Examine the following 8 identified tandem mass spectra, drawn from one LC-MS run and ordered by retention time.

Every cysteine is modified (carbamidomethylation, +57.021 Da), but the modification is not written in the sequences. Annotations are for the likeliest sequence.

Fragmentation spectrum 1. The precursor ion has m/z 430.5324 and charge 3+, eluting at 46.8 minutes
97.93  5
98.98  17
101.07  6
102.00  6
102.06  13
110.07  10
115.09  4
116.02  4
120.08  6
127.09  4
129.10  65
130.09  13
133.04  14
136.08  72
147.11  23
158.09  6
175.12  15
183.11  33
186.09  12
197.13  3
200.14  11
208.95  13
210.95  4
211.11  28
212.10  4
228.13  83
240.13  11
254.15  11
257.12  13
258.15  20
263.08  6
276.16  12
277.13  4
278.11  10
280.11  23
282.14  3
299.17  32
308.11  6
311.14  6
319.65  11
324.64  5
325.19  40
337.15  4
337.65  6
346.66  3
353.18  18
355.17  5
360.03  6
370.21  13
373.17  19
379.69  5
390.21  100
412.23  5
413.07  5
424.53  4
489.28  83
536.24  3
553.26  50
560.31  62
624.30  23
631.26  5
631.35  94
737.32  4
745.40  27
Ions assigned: 102.06 [E immonium] | 120.08 [F immonium] | 129.10 [y1-18] | 130.09 [y1-17] | 133.04 [a1] | 136.08 [Y immonium] | 147.11 [y1] | 258.15 [y2-18] | 276.16 [y2] | 277.13 [y4^2+] | 280.11 [a2] | 308.11 [b2] | 324.64 [b5-18^2+] | 373.17 [y3-17] | 424.53 [parent-18^3+] | 536.24 [y4-17] | 553.26 [y4] | 624.30 [y5] | 737.32 [b6]
Plausible peptides:
- CFKETAYNEK	firm, 99%
Precursor mass error: -0.3 ppm
Protein: Phospholipase A2-like central domain-containing protein (NEMVEDRAFT_v1g111416, A7SAU9)
Position in protein: 107-116

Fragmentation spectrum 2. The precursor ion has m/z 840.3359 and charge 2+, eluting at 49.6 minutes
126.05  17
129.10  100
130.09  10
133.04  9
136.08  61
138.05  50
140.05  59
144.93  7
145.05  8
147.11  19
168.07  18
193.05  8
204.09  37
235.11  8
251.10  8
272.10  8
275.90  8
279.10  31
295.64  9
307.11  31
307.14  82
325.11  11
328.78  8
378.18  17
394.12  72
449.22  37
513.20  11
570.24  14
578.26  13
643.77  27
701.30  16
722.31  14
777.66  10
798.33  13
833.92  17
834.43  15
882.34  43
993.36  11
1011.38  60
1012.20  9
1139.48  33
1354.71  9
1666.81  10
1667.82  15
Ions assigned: 129.10 [y1-18] | 130.09 [y1-17] | 133.04 [C(cam) immonium] | 136.08 [Y immonium] | 147.11 [y1] | 251.10 [a2] | 279.10 [b2] | 307.14 [y2] | 378.18 [y3] | 394.12 [b3] | 449.22 [y4] | 570.24 [y10^2+] | 578.26 [y5] | 643.77 [y11^2+] | 701.30 [y12^2+] | 722.31 [y7] | 798.33 [b6] | 882.34 [y8] | 993.36 [y9-18] | 1011.38 [y9] | 1139.48 [y10]
Plausible peptides:
- YDDFKECGSEAACK	firm, 99%
Precursor mass error: -1.8 ppm
Protein: Obg-like ATPase 1 (NEMVEDRAFT_v1g164749, A7S018)
Position in protein: 342-355

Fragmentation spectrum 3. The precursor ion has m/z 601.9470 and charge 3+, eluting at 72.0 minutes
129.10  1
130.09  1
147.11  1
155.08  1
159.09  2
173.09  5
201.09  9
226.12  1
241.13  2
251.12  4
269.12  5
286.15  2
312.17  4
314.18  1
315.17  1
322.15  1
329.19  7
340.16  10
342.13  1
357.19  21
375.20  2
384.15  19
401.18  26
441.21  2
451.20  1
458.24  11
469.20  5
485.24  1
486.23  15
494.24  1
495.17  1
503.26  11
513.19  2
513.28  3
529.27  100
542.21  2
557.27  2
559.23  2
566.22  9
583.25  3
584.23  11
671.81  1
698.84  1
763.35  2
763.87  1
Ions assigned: 129.10 [y1-18] | 130.09 [y1-17] | 147.11 [y1] | 159.09 [W immonium] | 251.12 [a2] | 671.81 [b11^2+] | 698.84 [y11^2+] | 763.35 [y12^2+]
Plausible peptides:
- MFEHIRPGCVDWEK	good, 90%
Precursor mass error: -2.3 ppm
Protein: Uncharacterized protein (NEMVEDRAFT_v1g167354, A7S7E1)
Position in protein: 442-455

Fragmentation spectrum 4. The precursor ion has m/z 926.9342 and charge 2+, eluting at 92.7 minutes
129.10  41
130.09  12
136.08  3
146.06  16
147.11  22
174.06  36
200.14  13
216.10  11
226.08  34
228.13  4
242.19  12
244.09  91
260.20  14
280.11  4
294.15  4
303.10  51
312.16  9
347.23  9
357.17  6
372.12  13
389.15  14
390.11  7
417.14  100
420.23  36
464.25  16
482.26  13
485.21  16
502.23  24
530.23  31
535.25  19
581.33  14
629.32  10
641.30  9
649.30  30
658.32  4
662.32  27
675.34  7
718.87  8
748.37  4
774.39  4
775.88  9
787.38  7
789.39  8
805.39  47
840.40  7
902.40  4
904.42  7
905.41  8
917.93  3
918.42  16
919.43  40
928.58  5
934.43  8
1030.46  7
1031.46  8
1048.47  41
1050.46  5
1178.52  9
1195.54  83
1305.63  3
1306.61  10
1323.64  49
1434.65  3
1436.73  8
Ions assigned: 129.10 [y1-18] | 130.09 [y1-17] | 146.06 [a1] | 147.11 [y1] | 174.06 [b1] | 200.14 [internal NI-28] | 216.10 [internal EN-28] | 226.08 [internal EN-18] | 228.13 [internal NI] | 242.19 [y2-18] | 244.09 [internal EN] | 260.20 [y2] | 303.10 [b2] | 357.17 [internal ENI] | 389.15 [a3] | 390.11 [internal NDC] | 417.14 [b3] | 420.23 [y3] | 502.23 [a4] | 530.23 [b4] | 535.25 [y4] | 641.30 [b5-17] | 649.30 [y5] | 658.32 [b5] | 662.32 [y11^2+] | 718.87 [y12^2+] | 748.37 [y6] | 775.88 [y13^2+] | 787.38 [b6-18] | 805.39 [b6] | 840.40 [y14^2+] | 902.40 [y8-17] | 917.93 [parent-18^2+] | 918.42 [parent-17^2+] | 919.43 [y8] | 934.43 [b7] | 1030.46 [b8-18] | 1031.46 [b8-18 13C] | 1048.47 [b8] | 1178.52 [y10-17] | 1195.54 [y10] | 1305.63 [y11-18] | 1306.61 [y11-17] | 1323.64 [y11] | 1436.73 [y12]
Plausible peptides:
- (+42.01)-MENIKFENGVNDCLK	firm, 99%
Precursor mass error: +2.3 ppm
Protein: CDC20/Fizzy WD40 domain-containing protein (NEMVEDRAFT_v1g137394, A7SY11)
Position in protein: 1-15

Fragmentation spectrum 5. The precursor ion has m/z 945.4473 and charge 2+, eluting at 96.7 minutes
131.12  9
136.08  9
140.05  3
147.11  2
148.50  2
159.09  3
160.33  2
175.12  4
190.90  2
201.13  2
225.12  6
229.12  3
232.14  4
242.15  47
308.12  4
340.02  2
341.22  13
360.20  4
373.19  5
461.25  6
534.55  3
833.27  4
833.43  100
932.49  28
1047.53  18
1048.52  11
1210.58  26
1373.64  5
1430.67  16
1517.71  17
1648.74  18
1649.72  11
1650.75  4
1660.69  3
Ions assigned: 136.08 [Y immonium] | 175.12 [y1] | 225.12 [b2-17] | 232.14 [y2] | 242.15 [b2] | 308.12 [internal SGY] | 360.20 [y3] | 373.19 [b3] | 461.25 [y4] | 833.43 [y7] | 932.49 [y8] | 1047.53 [y9] | 1210.58 [y10] | 1373.64 [y11] | 1430.67 [y12] | 1517.71 [y13] | 1648.74 [y14]
Plausible peptides:
- LQMSGYYDVPFQTQGR	firm, 99%
Precursor mass error: +1.2 ppm
Protein: Uncharacterized protein (NEMVEDRAFT_v1g219610, A7SYP7)
Position in protein: 38-53

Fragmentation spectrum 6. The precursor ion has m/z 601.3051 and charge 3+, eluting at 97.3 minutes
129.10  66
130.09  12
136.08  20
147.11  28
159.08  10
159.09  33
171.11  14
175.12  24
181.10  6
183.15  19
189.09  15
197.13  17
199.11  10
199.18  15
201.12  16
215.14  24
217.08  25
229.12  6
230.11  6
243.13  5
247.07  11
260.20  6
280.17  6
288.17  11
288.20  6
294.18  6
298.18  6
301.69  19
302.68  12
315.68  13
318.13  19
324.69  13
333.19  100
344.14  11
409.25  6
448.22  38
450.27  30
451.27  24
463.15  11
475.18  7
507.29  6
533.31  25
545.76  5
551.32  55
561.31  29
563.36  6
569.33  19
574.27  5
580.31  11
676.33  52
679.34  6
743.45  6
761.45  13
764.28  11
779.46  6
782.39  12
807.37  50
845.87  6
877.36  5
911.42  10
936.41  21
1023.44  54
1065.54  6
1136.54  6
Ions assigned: 129.10 [y1-18] | 130.09 [y1-17] | 147.11 [y1] | 159.09 [W immonium] | 171.11 [internal PT-28] | 181.10 [internal PT-18] | 189.09 [internal SE-28] | 199.11 [internal PT] | 201.12 [internal LS] | 215.14 [a2] | 217.08 [internal SE] | 229.12 [internal DI] | 243.13 [b2] | 247.07 [internal MD] | 280.17 [internal PLS-18] | 298.18 [internal PLS] | 324.69 [b6-18^2+] | 333.19 [y2] | 344.14 [internal DID] | 409.25 [internal PTPL] | 448.22 [y3] | 450.27 [b4-18] | 463.15 [internal SEMD] | 475.18 [internal MDID] | 551.32 [b5-18] | 561.31 [y4] | 569.33 [b5] | 676.33 [y5] | 761.45 [b7-18] | 779.46 [b7] | 807.37 [y6] | 936.41 [y7] | 1023.44 [y8]
Plausible peptides:
- ELKPTPLSEMDIDWK	firm, 99%
Precursor mass error: -1.8 ppm
Protein: JmjC domain-containing protein (NEMVEDRAFT_v1g172835, A7SPF6)
Position in protein: 292-306

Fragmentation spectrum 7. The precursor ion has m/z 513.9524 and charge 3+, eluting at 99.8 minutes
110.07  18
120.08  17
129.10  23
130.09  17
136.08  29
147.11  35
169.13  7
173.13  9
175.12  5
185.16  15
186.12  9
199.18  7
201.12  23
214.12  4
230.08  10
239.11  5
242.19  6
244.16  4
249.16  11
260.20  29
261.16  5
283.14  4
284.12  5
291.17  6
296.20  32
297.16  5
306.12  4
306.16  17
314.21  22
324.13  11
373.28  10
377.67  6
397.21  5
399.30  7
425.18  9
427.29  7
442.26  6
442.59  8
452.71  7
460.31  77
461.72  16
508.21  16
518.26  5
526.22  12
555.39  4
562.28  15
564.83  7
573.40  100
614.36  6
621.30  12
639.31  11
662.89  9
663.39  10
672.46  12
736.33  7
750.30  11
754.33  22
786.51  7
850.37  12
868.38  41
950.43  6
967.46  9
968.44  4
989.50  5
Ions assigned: 110.07 [H immonium] | 129.10 [y1-18] | 130.09 [y1-17] | 147.11 [y1] | 173.13 [internal IS-28] | 186.12 [internal NV-28] | 201.12 [internal IS] | 214.12 [internal NV] | 230.08 [internal DN] | 239.11 [internal HT] | 242.19 [y2-18] | 260.20 [y2] | 296.20 [internal ISL-18] | 306.12 [b3-18] | 314.21 [internal ISL] | 324.13 [b3] | 373.28 [y3] | 377.67 [b7^2+] | 425.18 [b4] | 427.29 [internal ISLI] | 460.31 [y4] | 508.21 [b5-18] | 526.22 [b5] | 555.39 [y5-18] | 573.40 [y5] | 621.30 [b6-18] | 639.31 [b6] | 672.46 [y6] | 736.33 [b7-18] | 754.33 [b7] | 786.51 [y7] | 850.37 [b8-18] | 868.38 [b8] | 950.43 [b9-17] | 967.46 [b9]
Plausible peptides:
- GEHTTLDNVISLIK	firm, 99%
Precursor mass error: +3.2 ppm
Protein: 2,3-bisphosphoglycerate-independent phosphoglycerate mutase (NEMVEDRAFT_v1g183697, A7RZB7)
Position in protein: 214-227

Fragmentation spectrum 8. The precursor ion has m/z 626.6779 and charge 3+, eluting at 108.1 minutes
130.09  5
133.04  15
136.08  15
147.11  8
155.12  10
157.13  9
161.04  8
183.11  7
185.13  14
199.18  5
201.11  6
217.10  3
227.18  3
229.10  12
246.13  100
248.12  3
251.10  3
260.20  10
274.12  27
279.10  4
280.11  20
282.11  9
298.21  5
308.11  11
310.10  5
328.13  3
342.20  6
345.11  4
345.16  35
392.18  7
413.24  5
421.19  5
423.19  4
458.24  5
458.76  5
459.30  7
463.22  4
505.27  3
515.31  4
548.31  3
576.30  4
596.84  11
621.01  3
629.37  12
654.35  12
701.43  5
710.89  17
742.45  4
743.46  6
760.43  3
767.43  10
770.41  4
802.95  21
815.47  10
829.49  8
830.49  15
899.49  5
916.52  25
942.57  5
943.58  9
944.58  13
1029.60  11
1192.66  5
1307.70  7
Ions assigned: 130.09 [y1-17] | 133.04 [a1] | 136.08 [Y immonium] | 147.11 [y1] | 157.13 [internal LA-28] | 185.13 [internal LA] | 199.18 [internal LL-28] | 227.18 [internal LL] | 246.13 [a2] | 251.10 [internal DY-28] | 260.20 [y2] | 274.12 [b2] | 279.10 [internal DY] | 298.21 [internal LAL] | 342.20 [internal LLD] | 345.16 [b3] | 392.18 [internal LDY] | 413.24 [internal ALLD] | 458.24 [b4] | 458.76 [y8^2+] | 515.31 [y9^2+] | 596.84 [y10^2+] | 621.01 [parent-17^3+] | 654.35 [y11^2+] | 701.43 [y6] | 710.89 [y12^2+] | 767.43 [y13^2+] | 802.95 [y14^2+] | 815.47 [y7] | 899.49 [y8-17] | 916.52 [y8] | 1029.60 [y9] | 1192.66 [y10] | 1307.70 [y11]
Plausible peptides:
- CLALLDYLTNNKAQLK	firm, 99%
Precursor mass error: +2.0 ppm
Protein: Vitellogenin (NEMVEDRAFT_v1g205229, A7S177)
Position in protein: 48-63

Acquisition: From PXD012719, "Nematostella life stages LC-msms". Sample from Nematostella vectensis. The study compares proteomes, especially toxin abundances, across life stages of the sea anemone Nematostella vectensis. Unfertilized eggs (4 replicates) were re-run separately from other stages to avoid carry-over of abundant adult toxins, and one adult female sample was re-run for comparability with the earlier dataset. Enzyme used for proteolysis: trypsin. Precursors were fragmented using HCD; instrument: Q Exactive.